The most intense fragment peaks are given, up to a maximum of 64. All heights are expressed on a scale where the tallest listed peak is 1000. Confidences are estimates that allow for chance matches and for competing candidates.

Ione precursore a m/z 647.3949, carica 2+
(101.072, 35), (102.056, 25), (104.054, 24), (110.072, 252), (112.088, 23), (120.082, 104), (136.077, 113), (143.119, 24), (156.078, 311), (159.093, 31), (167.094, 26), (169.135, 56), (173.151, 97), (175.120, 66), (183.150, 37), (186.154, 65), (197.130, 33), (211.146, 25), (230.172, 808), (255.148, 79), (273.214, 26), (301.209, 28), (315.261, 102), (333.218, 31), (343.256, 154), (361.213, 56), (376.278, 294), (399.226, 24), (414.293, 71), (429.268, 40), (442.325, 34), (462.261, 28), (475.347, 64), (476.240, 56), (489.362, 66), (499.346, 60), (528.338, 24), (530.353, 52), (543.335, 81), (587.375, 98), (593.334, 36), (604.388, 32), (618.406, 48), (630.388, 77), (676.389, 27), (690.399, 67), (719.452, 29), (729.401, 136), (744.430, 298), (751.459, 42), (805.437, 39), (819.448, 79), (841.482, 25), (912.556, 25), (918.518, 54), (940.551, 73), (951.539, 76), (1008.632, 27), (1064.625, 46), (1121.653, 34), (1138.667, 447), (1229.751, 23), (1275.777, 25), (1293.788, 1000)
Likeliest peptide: (tmt)-MTLTELK(tmt)
Est. probability: 90%
PTMs: a TMT 6/10/11-plex tag on the N-terminus and a TMT 6/10/11-plex tag on K7
Monoisotopic mass: 1292.7780 Da
Mass error: -2.1 ppm
Cleavages seen: 6 of 6
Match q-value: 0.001
Organism: Cupriavidus necator
Matched peaks: parent (1293.788) | tag ion (230.172) | y1 (376.278) | y2 (489.362) | b1 (361.213) | b6 (918.518) | y3 (618.406) | b5 (805.437) | a1 (333.218) | y4 (719.452) | b2 (462.261) | b4 (676.389) | imm. E (102.056) | imm. M (104.054)

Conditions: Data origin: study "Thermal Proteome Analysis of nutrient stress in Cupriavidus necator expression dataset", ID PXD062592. Sample source (organism): Cupriavidus necator H16. Sample conditions: strain: H16; material: cells. Cleavage enzyme: trypsin. MS instrument: Q Exactive. Multiply charged fragments may be listed at their singly charged m/z, since the data were charge-deconvoluted.